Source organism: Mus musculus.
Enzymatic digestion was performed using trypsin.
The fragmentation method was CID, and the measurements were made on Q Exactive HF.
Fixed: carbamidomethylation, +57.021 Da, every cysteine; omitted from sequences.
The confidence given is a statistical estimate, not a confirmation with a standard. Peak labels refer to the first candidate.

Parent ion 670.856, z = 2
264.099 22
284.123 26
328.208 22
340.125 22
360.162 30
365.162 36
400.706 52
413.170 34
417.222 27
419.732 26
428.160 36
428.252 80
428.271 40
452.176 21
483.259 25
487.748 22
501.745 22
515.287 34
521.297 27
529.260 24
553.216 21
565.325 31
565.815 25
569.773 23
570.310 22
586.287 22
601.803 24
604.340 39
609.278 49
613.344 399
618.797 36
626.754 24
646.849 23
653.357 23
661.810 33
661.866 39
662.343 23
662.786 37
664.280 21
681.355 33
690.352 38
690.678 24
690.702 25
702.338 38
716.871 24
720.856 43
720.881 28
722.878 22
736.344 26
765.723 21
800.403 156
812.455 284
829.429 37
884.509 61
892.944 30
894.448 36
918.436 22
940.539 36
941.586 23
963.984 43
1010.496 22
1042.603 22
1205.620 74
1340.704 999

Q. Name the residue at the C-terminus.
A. That is lysine (K).

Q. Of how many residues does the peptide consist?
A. 13 residues in total.

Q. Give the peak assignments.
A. 428.252 = y4, 515.287 = y5, 812.455 = y8, 940.539 = y9, 521.297 = y10(2+), 613.344 = y12(2+), 529.260 = b5, 1010.496 = b10, 604.340 = y12-H2O(2+), 609.278 = b6-NH3, 662.343 = prec-NH3(2+), 1340.704 = prec

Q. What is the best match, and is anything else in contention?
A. DPSTKPVTSPPSK 0.99

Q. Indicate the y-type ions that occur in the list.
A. y4, y5, y8, y9, y10 and y12.

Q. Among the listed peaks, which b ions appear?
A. b5 and b10.

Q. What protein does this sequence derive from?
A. Inactive tyrosine-protein kinase PEAK1 (Peak1, Q69Z38), residues 844 to 856.